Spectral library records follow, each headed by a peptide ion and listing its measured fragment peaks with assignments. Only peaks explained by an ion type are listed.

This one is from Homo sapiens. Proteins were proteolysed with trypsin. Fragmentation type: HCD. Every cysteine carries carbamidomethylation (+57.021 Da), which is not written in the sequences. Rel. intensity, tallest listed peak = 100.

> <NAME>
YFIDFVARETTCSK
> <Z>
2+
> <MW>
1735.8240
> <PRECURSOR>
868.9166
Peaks
102.0547,7 [immonium E]
120.0807,87 [immonium F]
129.1025,42 [y1-H2O]
130.0862,26 [y1-NH3]
136.0757,71 [immonium Y]
147.1126,41 [y1]
234.1463,27 [y2]
283.1448,100 [a2]
311.1392,94 [b2]
376.1908,19 [int FID]
394.1791,22 [y3]
495.2321,16 [y4]
539.2587,17 [b4]
599.8020,14 [y10 2+]
713.8632,10 [y12 2+]
1012.5503,13 [b8]
1313.6179,59 [y11]
Certainty: confident, 99%

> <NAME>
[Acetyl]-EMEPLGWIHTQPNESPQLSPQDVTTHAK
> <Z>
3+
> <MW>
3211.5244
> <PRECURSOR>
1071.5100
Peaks
110.0712,3 [immonium H]
129.1023,3 [y1-H2O]
130.0863,3 [y1-NH3]
147.1133,3 [y1]
183.1496,13 [int PL-CO]
198.1244,4 [int QP-CO]
211.1452,3 [int PL]
212.1031,11 [int PN]
218.1502,3 [y2]
226.1183,46 [int QP]
268.1660,11 [int PLG]
313.1511,5 [int SPQ]
339.2021,15 [int PQL]
341.1456,19 [int PNE]
355.2086,6 [y3]
426.2379,15 [int SPQL]
428.1780,15 [int PNES]
456.2538,3 [y4]
498.7605,30 [y9 2+]
542.2728,10 [y10 2+]
557.3044,17 [y5]
656.3705,11 [y6]
711.3767,56 [y13 2+]
754.8891,12 [y14 2+]
771.4084,6 [y7]
899.4704,4 [y8]
916.4606,5 [y17-NH3 2+]
924.9524,18 [y17 2+]
996.5121,100 [y9]
1065.5065,11 [b18 2+]
1083.5439,79 [y10]
1164.5774,5 [y21 2+]
1165.0850,10 [y21 2+ 13C]
1196.6167,30 [y11]
1286.1503,6 [y23 2+]
1364.6335,13 [b11]
1421.7504,32 [y13]
Certainty: confident, 99%

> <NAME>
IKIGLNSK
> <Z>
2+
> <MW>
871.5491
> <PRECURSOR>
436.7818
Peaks
129.1024,100 [y1-H2O]
130.0866,2 [y1-NH3]
147.1128,4 [y1]
171.1130,2 [int IG]
216.1336,1 [y2-H2O]
225.1592,3 [b2-NH3]
228.1347,1 [int LN]
234.1449,7 [y2]
242.1862,13 [b2]
284.1980,1 [int IGL]
285.1550,3 [int GLN]
330.1775,1 [y3-H2O]
331.1607,5 [y3-NH3]
337.2601,2 [b3-H2O]
348.1874,11 [y3]
355.2700,5 [b3]
371.7267,6 [y7-NH3 2+]
372.1870,2 [int GLNS]
380.2396,19 [y7 2+]
398.2389,3 [int IGLN]
461.2716,4 [y4]
500.2834,2 [y5-H2O]
501.2675,2 [y5-NH3]
518.2933,35 [y5]
613.3665,5 [y6-H2O]
614.3550,5 [y6-NH3]
631.3773,84 [y6]
741.4614,1 [y7-H2O]
742.4478,1 [y7-NH3]
759.4710,13 [y7]
Certainty: confident, 99%